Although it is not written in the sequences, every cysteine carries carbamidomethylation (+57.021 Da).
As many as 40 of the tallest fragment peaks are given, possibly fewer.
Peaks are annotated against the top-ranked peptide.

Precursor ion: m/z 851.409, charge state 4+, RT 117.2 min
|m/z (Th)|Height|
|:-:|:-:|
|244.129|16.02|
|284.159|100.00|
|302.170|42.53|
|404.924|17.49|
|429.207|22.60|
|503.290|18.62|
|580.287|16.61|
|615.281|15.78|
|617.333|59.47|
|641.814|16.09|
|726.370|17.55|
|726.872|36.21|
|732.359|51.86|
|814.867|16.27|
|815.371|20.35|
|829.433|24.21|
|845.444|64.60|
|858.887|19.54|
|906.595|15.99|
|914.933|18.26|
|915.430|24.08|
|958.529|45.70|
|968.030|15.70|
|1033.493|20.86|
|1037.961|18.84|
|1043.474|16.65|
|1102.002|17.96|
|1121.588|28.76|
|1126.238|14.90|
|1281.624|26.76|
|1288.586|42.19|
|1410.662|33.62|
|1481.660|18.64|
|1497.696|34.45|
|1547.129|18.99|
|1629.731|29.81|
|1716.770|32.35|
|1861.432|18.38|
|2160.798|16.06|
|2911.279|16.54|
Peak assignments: y5+ at 503.290 | y6+ +N at 617.333 | y7+ +D at 732.359 | y8+ +L at 845.444 | y9+ +I at 958.529 | y10+ +Y at 1121.588 | y11+ +C at 1281.624 | y12+ +E at 1410.662 | y13+ +S at 1497.696 | y14++ +M at 814.867 | y16++ +LS at 914.933 | b3+ +TTV at 302.170 | b8+ at 829.433 | b3-H2O+ at 284.159 | int DK at 244.129 | int ADKN at 429.207 | int PFQQN at 615.281 | y14++ iso1 at 815.371 | y16++ iso1 at 915.430
Likeliest peptide: TTVVADKNPFQQNMLSMSECYILDNGGNKK
Conf.: fairly high
PTMs: only the fixed ones
Molecular formula: C144H232N40O49S3
Monoisotopic mass: 3401.6054 Da
Intensity explained: 60%
Cleavages seen: 13 of 29
Source protein: Scinderin like a (scinla, A0A671V506)
Position in protein: 255-284
Organism: Sparus aurata
Residues the ladder does not order: T1-V3, V4-N8, P9-M14, L15-S16, G26-K30

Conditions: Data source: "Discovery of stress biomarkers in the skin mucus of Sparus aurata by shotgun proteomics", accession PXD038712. The sample originates from Sparus aurata. The sample was digested using trypsin. Spectra were acquired on Q Exactive.